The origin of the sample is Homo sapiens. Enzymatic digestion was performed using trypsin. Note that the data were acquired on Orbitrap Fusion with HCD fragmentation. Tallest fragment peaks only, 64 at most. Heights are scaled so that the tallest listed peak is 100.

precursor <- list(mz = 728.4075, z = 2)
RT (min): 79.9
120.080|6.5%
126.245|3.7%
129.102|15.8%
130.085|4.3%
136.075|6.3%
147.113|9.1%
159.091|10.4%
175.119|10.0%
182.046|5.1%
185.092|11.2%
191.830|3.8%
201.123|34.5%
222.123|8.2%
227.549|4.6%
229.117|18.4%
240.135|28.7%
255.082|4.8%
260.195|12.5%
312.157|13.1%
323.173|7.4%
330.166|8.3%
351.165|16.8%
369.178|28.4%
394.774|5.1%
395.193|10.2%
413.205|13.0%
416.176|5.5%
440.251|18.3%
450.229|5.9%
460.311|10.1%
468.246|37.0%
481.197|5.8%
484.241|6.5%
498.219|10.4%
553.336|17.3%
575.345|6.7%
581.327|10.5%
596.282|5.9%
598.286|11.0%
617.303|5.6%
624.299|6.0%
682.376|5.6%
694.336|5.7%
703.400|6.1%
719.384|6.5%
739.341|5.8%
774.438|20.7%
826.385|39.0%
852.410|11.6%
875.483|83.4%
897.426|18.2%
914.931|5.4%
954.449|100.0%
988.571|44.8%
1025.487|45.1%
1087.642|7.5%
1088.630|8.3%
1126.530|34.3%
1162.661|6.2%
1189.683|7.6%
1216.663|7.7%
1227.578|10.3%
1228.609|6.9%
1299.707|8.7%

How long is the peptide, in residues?
The peptide has 13 residues.

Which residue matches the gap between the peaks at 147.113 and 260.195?
Gap: 113.082 | Match: leucine or isoleucine (L/I) | Residue mass: 113.084

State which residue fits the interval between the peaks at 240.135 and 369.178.
Measured gap 129.043 versus residue mass 129.043: a match to glutamate (E).

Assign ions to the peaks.
147.113 [y1 +K], 260.195 [y2 +I], 460.311 [y4 +TV], 575.345 [y5 +D], 703.400 [y6 +Q], 774.438 [y7 +A], 875.483 [y8 +T], 988.571 [y9 +I], 1087.642 [y10 +V], 1216.663 [y11 +E], 240.135 [b2 +[Gln->pyro-Glu]-QK], 369.178 [b3 +E], 468.246 [b4 +V], 581.327 [b5 +I], 682.376 [b6 +T], 129.102 [y1-H2O], 130.085 [y1-NH3], 222.123 [b2-H2O], 351.165 [b3-H2O], 450.229 [b4-H2O], 440.251 [a4], 553.336 [a5], 416.176 [int(TAQD)]

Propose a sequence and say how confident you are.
{"[Gln->pyro-Glu]-QKEVITAQDTVIK": 0.99}

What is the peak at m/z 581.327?
Ion b5 is the peak at m/z 581.327: the first 5 residues (QKEVI), charge 1+.

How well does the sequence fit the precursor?
Theoretical m/z 728.4063; mass error +1.6 ppm.